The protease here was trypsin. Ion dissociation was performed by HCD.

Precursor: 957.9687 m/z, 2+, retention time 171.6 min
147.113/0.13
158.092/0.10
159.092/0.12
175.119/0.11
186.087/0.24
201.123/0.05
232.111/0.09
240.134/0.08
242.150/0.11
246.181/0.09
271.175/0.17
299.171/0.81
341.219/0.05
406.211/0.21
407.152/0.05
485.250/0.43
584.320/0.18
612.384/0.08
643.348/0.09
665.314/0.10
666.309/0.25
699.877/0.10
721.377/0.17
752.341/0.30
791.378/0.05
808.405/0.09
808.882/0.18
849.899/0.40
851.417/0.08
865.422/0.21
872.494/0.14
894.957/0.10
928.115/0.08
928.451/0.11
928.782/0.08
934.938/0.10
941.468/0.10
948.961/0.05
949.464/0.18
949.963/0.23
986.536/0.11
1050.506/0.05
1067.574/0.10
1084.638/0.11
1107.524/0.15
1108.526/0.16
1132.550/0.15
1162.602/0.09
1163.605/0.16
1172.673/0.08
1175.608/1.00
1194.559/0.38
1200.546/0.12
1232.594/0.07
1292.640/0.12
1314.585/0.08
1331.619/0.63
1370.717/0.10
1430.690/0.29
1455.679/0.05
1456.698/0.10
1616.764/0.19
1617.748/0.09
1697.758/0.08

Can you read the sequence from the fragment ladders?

For the precursor at m/z 957.9687 in charge state 2+, the neutral mass is 1913.923 Da.

y series, reading in from the C-terminus, initial value water plus a proton (19.018):
y1 147.113: +128.095 = K
y2 246.181: +99.068 = V
y3 406.211: +160.030 = C(+57.02)
y5 665.314: +259.103 = a gap that could be C(+57.02) + V, or M + Q
y6 752.341: +87.027 = S
y7 865.422: +113.081 = L/I
y9 1107.524: +242.102 = a gap that could be N + Q
y10 1194.559: +87.035 = S
y11 1331.619: +137.060 = H
y12 1430.690: +99.071 = V
y13 1616.764: +186.074 = W
Difference between MH+ and the last y ion: 298.17 = a stretch of undetermined residues

Stepping through the b ions from the N-terminus, beginning from a proton (1.007):
b2 186.087: +185.080 = a gap that could be A + N, or G + Q
b3 299.171: +113.084 = L/I
b4 485.250: +186.079 = W
b5 584.320: +99.070 = V
b6 721.377: +137.057 = H
b7 808.405: +87.028 = S
b9 1050.506: +242.101 = a gap that could be N + Q
b10 1163.605: +113.099 = L/I

From these steps alone: [185.080 Da]LWVHS[242.101 Da]LS[259.103 Da]C(cam)VK. Any L could be I.

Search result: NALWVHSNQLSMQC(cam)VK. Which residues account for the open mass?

The gap of 185.080 is NA, calculated 185.080.
The gap of 242.101 is NQ, calculated 242.102.
The gap of 259.103 is MQ, calculated 259.099.
Whole peptide: calculated 1913.924 Da, measured 1913.923.

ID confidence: 99%
Assignments: {"y1": 147.113, "a2": 158.092, "imm(W)": 159.092, "b2": 186.087, "int LS": 201.123, "int QL": 242.150, "y2": 246.181, "a3": 271.175, "b3": 299.171, "y3": 406.211, "b4": 485.250, "b5": 584.320, "y5": 665.314, "y11(2+)": 666.309, "b6": 721.377, "y6": 752.341, "b7-17": 791.378, "b7": 808.405, "y13(2+)": 808.882, "y7": 865.422, "precursor-18(2+)": 948.961, "precursor-17(2+)": 949.464, "precursor-17(2+) 13C": 949.963, "b9": 1050.506, "y9": 1107.524, "y9 13C": 1108.526, "b10": 1163.605, "y10": 1194.559, "y11-17": 1314.585, "y11": 1331.619, "y12": 1430.690, "y13": 1616.764}